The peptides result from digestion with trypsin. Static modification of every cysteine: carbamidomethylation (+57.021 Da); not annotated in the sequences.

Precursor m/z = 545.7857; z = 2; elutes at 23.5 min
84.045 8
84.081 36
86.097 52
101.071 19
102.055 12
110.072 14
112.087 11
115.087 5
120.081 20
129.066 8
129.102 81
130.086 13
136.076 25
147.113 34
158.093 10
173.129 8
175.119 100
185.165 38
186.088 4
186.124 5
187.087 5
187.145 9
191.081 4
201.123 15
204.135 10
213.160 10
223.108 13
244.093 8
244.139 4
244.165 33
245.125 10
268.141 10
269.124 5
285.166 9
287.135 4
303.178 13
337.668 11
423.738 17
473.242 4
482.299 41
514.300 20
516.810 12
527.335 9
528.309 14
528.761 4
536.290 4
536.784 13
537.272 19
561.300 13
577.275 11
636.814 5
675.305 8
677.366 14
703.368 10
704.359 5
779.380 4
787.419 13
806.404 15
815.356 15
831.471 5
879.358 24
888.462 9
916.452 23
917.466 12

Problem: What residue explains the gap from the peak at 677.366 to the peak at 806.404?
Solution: The interval measures 129.038 and matches glutamate (E), residue mass 129.043.

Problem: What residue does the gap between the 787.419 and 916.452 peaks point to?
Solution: The observed gap, 129.033, agrees with the residue mass of glutamate (E), 129.043.

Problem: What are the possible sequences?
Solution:
  AGREYPLER | secure

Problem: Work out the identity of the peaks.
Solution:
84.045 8 imm. E-H2O
84.081 36 unknown
86.097 52 imm. L/I
101.071 19 a2
102.055 12 imm. E
110.072 14 unknown
112.087 11 imm. R-NH3
115.087 5 unknown
120.081 20 unknown
129.066 8 b2
129.102 81 unknown
130.086 13 unknown
136.076 25 imm. Y
147.113 34 unknown
158.093 10 y1-NH3
173.129 8 unknown
175.119 100 y1
185.165 38 unknown
186.088 4 unknown
186.124 5 unknown
187.087 5 unknown
187.145 9 unknown
191.081 4 unknown
201.123 15 unknown
204.135 10 unknown
213.160 10 unknown
223.108 13 unknown
244.093 8 unknown
244.139 4 unknown
244.165 33 unknown
245.125 10 unknown
268.141 10 b3-NH3
269.124 5 unknown
285.166 9 b3
287.135 4 y2-NH3
303.178 13 unknown
337.668 11 b6 2+
423.738 17 unknown
473.242 4 y7-NH3 2+
482.299 41 unknown
514.300 20 y4
516.810 12 unknown
527.335 9 unknown
528.309 14 unknown
528.761 4 unknown
536.290 4 unknown
536.784 13 parent-H2O 2+
537.272 19 parent-NH3 2+
561.300 13 unknown
577.275 11 b5
636.814 5 unknown
675.305 8 unknown
677.366 14 y5
703.368 10 unknown
704.359 5 unknown
779.380 4 unknown
787.419 13 b7
806.404 15 y6
815.356 15 unknown
831.471 5 unknown
879.358 24 unknown
888.462 9 a8
916.452 23 b8
917.466 12 unknown

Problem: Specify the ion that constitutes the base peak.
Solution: Ion y1 is the peak at m/z 175.119: the last residue (R), charge 1+.

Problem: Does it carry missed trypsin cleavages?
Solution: 1 in total, after R3.

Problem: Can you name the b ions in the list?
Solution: b2, b3, b5, b6, b7 and b8.